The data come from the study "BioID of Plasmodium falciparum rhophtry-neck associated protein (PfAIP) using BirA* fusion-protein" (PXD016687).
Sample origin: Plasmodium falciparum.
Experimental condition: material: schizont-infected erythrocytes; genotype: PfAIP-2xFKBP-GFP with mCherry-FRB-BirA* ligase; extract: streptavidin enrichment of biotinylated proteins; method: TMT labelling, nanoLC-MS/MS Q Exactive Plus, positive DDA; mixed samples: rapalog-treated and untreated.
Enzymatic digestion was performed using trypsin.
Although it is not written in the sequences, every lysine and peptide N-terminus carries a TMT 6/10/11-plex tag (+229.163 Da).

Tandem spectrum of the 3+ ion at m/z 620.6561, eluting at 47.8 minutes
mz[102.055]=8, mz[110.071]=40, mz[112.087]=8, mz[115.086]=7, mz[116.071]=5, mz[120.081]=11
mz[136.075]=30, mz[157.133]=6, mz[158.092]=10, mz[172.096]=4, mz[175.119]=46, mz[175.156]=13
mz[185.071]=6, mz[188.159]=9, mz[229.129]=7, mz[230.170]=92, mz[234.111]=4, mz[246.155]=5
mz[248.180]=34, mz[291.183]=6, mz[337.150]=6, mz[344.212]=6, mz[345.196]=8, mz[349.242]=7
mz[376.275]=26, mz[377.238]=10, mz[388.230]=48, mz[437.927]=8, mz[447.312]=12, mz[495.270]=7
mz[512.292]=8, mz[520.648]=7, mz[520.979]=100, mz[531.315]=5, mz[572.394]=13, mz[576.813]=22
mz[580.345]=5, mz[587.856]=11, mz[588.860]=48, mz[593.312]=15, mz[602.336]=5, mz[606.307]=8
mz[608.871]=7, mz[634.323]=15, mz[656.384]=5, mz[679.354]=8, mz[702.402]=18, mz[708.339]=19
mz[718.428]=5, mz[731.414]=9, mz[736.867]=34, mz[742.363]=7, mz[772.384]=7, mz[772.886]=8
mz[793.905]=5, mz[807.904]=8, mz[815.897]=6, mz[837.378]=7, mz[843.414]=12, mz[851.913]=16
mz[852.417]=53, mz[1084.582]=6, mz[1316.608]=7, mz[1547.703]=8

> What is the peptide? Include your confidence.
FTDDQ[Deamidated]YKDAAAR (confident)

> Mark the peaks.
175.119,y(1)
246.155,y(2)
388.230,y(4)
512.292,y(7)++
576.813,y(8)++
634.323,y(9)++
742.363,y(11)++
377.238,b(1)
593.312,b(3)
708.339,b(4)
837.378,b(5)
679.354,b(7)++
736.867,b(8)++
772.384,b(9)++
807.904,b(10)++
158.092,y(1)-NH3
229.129,y(2)-NH3
349.242,a(1)
112.087,Imm-R-NH3
120.081,Imm-F
136.075,Imm-Y
230.170,cleaved tag
772.886,b(9)++ isotope

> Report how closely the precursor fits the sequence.
Calc. m/z 620.6562, error -0.1 ppm.

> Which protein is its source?
Pfg27/25 (Pfg 27-25, Q27336), residues 174 to 185; number of other genes with the same peptide: 1.

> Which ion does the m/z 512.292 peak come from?
At m/z 512.292: y(7)++, corresponding to the last 7 residues (YKDAAAR), charge 2+.

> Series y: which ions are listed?
y1, y2, y4, y7, y8, y9 and y11.